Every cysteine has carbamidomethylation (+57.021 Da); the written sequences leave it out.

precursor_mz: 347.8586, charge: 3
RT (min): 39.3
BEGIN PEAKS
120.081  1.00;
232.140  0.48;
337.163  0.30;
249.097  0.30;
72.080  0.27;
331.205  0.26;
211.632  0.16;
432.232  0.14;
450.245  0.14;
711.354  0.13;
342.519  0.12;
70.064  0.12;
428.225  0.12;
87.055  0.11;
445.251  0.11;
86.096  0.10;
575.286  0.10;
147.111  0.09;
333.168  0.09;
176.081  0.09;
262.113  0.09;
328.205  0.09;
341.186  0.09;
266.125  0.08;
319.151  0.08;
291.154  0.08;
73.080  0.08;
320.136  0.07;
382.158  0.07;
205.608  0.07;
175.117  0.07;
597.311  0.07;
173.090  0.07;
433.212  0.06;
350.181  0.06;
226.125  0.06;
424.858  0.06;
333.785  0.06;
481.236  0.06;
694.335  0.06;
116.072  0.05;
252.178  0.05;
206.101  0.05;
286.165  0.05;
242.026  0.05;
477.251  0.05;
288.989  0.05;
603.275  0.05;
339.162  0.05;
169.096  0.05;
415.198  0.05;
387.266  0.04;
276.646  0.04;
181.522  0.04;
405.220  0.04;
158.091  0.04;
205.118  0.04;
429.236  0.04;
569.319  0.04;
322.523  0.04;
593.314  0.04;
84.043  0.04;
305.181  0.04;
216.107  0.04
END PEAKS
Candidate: QHALFNVGR [99%]
Calculated monoisotopic mass: 1040.5516 Da | Error: +2.3 ppm | Bonds covered: 7 of 8 | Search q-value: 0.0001 | Source protein: Sulfite exporter TauE/SafE family protein (HFX_0940, I3R349) | Location: 62-70 | Species: Haloferax mediterranei | Precursor neutral mass: 1040.554 Da
Labelled peaks: 72.080 = V immonium, 84.043 = Q-NH3 immonium, 86.096 = L/I immonium, 87.055 = N immonium, 120.081 = F immonium, 158.091 = y1-NH3, 175.117 = y1, 232.140 = y2, 249.097 = b2-NH3, 266.125 = b2, 319.151 = b3-H2O, 320.136 = b3-NH3, 331.205 = y3, 337.163 = b3, 428.225 = y4-NH3, 432.232 = b4-H2O, 433.212 = b4-NH3, 445.251 = y4, 450.245 = b4, 569.319 = a5, 575.286 = y5-NH3, 597.311 = b5, 694.335 = b6-NH3, 711.354 = b6

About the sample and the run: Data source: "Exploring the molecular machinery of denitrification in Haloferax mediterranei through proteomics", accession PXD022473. The analysed material came from Haloferax mediterranei ATCC 33500. The sample: strain: R-4 (ATCC 33500); material: membrane fraction (detergent micelles); genotype: wild type; treatment: anaerobic with 50 mM nitrate (denitrifying); time: 6 days anaerobic incubation; medium: 20% salt water with 0.5% yeast extract; extract: Triton X-100 solubilised membrane proteins; method: reversed-phase peptide LC, positive ESI QTOF, Auto MS/MS. The sample was digested using trypsin. Fragmentation used: CID.